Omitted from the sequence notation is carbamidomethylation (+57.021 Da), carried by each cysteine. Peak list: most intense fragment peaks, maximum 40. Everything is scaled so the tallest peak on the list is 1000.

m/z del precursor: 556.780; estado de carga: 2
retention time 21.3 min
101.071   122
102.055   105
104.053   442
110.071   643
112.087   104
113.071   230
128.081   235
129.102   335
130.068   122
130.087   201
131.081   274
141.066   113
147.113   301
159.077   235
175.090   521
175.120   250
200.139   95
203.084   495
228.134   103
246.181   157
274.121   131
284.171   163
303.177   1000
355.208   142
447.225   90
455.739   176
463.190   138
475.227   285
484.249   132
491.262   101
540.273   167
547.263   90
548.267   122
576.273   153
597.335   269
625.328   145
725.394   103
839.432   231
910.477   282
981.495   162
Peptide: MAANQLEAHK
Chance of being right: 0.99
Formula: C46H77N15O15S; Bonds covered: 9 of 9; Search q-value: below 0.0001; Precursor neutral mass: 1111.545 Da; Stretches of unproven order: none
Assigned peaks:
- Q immonium, 101.071
- E immonium, 102.055
- M immonium, 104.053
- H immonium, 110.071
- y1-18, 129.102
- y1-17, 130.087
- y1, 147.113
- a2, 175.090
- b2, 203.084
- b3, 274.121
- y2, 284.171
- y3, 355.208
- y8-17^2, 447.225
- y8^2, 455.739
- y4, 484.249
- y9^2, 491.262
- precursor-17^2, 548.267
- y5, 597.335
- y6, 725.394
- y7, 839.432
- y8, 910.477

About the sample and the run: The origin of the sample is Marchantia polymorpha. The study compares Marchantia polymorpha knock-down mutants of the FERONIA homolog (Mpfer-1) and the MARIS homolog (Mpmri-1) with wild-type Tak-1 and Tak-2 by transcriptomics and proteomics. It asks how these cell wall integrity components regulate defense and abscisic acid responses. Sample details: run type: fraction series; material: thallus with rhizoids; pooled conditions: Tak-1, Tak-2, Mpfer-1, Mpmri-1; extract: strong cation exchange fractionation; fraction: SCX fraction 8. Cleaved with trypsin. The fragmentation method was HCD, and the measurements were made on Q Exactive Plus.